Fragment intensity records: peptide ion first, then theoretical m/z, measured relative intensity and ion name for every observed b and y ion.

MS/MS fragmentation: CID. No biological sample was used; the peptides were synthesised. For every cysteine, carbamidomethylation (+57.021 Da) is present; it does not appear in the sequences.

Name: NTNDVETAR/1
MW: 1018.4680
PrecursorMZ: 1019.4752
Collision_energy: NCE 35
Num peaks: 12
330.141 2 b3
347.204 13 y3
445.168 3 b4
476.246 4 y4
544.236 2 b5
575.315 100 y5
673.279 5 b6
690.342 6 y6
774.326 1 b7
804.385 4 y7
845.364 2 b8
905.432 5 y8

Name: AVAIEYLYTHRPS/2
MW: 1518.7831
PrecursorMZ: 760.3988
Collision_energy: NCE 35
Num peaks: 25
242.150 13 b3
355.234 12 b4
359.204 23 y3
437.233 2 y7²⁺
484.277 9 b5
496.263 47 y4
518.764 10 y8²⁺
581.301 1 b10²⁺
583.285 9 y9²⁺
597.310 79 y5
639.828 49 y10²⁺
647.340 29 b6
659.351 100 b11²⁺
675.346 83 y11²⁺
707.878 17 b12²⁺
724.880 10 y12²⁺
873.458 71 y7
923.487 10 b8
1024.535 5 b9
1036.521 78 y8
1161.594 10 b10
1165.564 61 y9
1278.648 9 y10
1317.695 31 b11
1349.685 9 y11

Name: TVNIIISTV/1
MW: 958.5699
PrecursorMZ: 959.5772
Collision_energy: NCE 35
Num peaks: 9
315.166 4 b3
428.250 19 b4
532.334 4 y5
541.334 57 b5
645.418 3 y6
654.419 93 b6
741.451 42 b7
759.461 6 y7
842.498 100 b8

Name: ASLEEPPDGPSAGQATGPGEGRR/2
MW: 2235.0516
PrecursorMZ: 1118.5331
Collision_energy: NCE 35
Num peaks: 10
388.242 2 y3
622.311 1 y13²⁺
699.348 100 y15²⁺
756.861 4 y16²⁺
839.378 2 b8
853.914 32 y18²⁺
918.435 3 y19²⁺
1083.015 2 y22²⁺
1085.545 2 y11
1397.688 13 y15

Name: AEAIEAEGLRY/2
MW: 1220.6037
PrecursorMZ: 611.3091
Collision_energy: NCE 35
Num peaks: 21
182.081 2 y1
201.087 8 b2
272.124 14 b3
338.182 16 y2
385.208 12 b4
451.266 5 y3
475.751 2 y8²⁺
508.288 26 y4
511.269 10 y9²⁺
514.251 11 b5
520.772 100 b10²⁺
585.288 11 b6
637.330 17 y5
708.367 25 y6
714.330 16 b7
771.352 4 b8
837.410 42 y7
884.436 16 b9
950.494 10 y8
1021.531 13 y9
1040.537 18 b10

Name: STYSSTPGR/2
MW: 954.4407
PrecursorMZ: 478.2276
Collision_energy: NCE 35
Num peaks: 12
175.119 3 y1
189.087 5 b2
329.193 25 y3
352.150 13 b3
384.188 21 y7²⁺
430.241 17 y4
439.182 13 b4
517.273 24 y5
526.214 3 b5
604.305 100 y6
627.262 12 b6
767.368 21 y7

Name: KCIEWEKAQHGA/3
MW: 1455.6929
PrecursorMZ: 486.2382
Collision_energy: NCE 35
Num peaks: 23
147.076 4 y2
242.119 2 y5²⁺
284.135 12 y3
306.167 8 y6²⁺
359.173 2 b5²⁺
370.688 2 y7²⁺
402.217 4 b3
412.194 6 y4
423.694 6 b6²⁺
463.728 39 y8²⁺
523.260 4 b8²⁺
528.249 4 y9²⁺
531.260 12 b4
584.791 20 y10²⁺
587.290 14 b9²⁺
611.326 14 y6
655.819 55 b10²⁺
664.806 100 y11²⁺
684.330 8 b11²⁺
717.339 6 b5
740.369 4 y7
846.381 6 b6
1055.490 4 y9